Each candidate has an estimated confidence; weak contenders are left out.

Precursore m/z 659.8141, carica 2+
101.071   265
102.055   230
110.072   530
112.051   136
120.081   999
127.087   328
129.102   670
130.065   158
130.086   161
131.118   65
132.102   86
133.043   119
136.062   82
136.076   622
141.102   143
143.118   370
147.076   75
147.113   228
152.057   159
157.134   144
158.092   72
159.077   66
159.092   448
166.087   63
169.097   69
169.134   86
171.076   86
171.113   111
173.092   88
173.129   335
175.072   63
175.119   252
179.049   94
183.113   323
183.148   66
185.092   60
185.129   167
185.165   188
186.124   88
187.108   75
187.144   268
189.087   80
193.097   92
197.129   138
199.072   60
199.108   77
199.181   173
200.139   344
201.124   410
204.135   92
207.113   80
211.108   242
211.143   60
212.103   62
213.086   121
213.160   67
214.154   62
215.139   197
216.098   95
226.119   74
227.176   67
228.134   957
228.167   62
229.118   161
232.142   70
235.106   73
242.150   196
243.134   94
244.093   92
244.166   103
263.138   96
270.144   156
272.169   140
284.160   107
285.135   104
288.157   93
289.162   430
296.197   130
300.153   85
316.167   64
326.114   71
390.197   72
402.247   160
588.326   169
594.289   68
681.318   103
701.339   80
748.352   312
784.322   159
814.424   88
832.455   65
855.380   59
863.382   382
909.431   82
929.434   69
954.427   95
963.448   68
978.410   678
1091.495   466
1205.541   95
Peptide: LNIDDC(cam)WIGGR
Confidence in the match: high
PTMs: carbamidomethylation on C6
Molecular formula: C56H87N17O18S
Theoretical neutral mass: 1317.6136 Da
Precursor mass error: +0.1 ppm
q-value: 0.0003
Protein match: Alpha-N-acetylgalactosaminidase (Naga, Q9QWR8)
Protein's organism: Mus musculus
Neutral mass: 1317.614 Da
Termini: one end was not made by the enzyme
Peak annotations: 133.043 (imm(C(cam))), 158.092 (y1-NH3), 159.092 (imm(W)), 175.119 (y1), 200.139 (a2), 211.108 (b2-NH3), 228.134 (b2), 232.142 (y2), 289.162 (y3), 402.247 (y4), 588.326 (y5), 748.352 (y6), 863.382 (y7), 978.410 (y8), 1091.495 (y9), 1205.541 (y10)

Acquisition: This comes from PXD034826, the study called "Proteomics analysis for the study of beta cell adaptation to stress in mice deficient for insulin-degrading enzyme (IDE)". The sample material stems from Mus musculus. Experimental condition: strain: NOD; material: pancreatic islets. Proteins were digested with trypsin. Mass spectrometer: timsTOF. Fragment peaks have been charge-reduced to 1+ wherever their charge could be determined.